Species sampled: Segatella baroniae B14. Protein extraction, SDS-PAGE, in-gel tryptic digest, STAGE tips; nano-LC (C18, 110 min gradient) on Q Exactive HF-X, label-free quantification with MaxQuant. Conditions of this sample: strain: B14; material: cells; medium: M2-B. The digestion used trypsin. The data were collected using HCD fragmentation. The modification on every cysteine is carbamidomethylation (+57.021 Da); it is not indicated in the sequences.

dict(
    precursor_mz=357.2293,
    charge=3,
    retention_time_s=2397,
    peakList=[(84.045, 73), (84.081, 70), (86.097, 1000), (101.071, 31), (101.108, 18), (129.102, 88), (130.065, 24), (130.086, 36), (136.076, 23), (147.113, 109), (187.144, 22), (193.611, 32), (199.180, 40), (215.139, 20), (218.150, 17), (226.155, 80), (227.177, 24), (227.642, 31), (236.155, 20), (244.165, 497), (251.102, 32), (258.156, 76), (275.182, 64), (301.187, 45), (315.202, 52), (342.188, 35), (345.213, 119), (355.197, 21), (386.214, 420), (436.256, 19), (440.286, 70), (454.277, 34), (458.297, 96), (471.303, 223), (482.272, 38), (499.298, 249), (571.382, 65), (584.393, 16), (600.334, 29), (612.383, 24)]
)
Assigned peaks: y1 +K at 147.113, y2 +P at 244.165, y3 +T at 345.213, y4 +I at 458.297, y5 +I at 571.382, b2 +RT at 258.156, b3 +Q at 386.214, b3++ at 193.611, b4 +I at 499.298, b5 +I at 612.383, y1-H2O at 129.102, y1-NH3 at 130.086, y2-H2O at 226.155, y4-H2O at 440.286, b4-NH3 at 482.272, a4 at 471.303, internal-IT-CO at 187.144, internal-II-CO at 199.180, internal-IT at 215.139, internal-II at 227.177, imm(Q-NH3) at 84.045, imm(K-NH3) at 84.081, imm(L/I) at 86.097, imm(Q) at 101.071, imm(K) at 101.108
Top hit: RTQIIITPK 0.99
Formula: C48H88N14O13
Share of listed intensity explained: 88%
Bond coverage: 7 of 8
Source protein: OmpA family protein (PBR_0350, D8DY01)
Residues: 261-269
Order taken from the database: R1-T2